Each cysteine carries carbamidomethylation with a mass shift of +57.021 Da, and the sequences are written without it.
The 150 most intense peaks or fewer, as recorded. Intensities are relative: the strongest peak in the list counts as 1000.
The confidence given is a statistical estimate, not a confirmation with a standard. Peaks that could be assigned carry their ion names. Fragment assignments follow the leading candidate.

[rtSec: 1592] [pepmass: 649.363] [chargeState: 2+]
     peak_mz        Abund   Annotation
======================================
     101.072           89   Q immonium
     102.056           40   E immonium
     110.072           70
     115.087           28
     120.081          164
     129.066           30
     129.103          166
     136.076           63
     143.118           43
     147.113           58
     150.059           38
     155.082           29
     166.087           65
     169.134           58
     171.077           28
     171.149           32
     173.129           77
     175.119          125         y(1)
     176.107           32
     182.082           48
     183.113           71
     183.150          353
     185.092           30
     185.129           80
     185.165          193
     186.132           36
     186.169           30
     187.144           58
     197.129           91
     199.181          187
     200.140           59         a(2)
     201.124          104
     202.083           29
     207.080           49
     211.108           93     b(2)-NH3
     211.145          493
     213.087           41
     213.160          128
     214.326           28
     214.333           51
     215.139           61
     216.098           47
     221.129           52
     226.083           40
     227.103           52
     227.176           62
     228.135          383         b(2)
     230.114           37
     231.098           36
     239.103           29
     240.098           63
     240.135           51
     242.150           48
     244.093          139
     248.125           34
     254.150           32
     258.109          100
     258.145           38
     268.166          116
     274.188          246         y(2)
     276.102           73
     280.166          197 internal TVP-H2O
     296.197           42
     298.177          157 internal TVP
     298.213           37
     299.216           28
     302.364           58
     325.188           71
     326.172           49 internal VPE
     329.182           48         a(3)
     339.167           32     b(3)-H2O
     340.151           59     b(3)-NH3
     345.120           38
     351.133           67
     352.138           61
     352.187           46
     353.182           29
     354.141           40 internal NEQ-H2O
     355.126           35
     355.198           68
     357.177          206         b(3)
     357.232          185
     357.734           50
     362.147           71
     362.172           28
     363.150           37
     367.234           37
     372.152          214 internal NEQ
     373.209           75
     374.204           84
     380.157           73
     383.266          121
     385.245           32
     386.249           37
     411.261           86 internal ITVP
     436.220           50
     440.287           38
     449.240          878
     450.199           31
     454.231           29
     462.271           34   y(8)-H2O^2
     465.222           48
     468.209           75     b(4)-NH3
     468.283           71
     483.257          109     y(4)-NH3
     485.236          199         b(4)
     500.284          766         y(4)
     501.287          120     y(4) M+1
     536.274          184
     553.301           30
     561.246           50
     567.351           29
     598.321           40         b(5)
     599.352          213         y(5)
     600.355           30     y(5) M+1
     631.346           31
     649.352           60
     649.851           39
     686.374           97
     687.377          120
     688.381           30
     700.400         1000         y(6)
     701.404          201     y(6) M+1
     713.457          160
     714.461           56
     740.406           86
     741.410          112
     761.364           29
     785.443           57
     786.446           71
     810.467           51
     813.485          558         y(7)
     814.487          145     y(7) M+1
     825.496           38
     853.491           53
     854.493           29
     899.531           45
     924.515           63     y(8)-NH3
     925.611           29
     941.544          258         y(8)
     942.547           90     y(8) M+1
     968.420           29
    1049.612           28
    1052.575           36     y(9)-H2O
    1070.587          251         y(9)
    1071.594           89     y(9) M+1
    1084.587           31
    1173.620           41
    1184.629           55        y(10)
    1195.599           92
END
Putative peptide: INEQITVPEVR
Chance of being right: 99%
PTMs: none | Backbone bonds with an ion: 9 of 10 | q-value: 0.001 | Protein: Translation initiation factor IF-3 (infC, Q5X1H4) | Location: 14-24 | Organism: Legionella pneumophila | Order not shown by the fragments: P8-E9

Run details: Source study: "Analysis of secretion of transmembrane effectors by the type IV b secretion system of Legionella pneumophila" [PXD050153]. Taxon: Legionella pneumophila. The proteins had been digested by trypsin. Data were collected with HCD fragmentation on Q Exactive.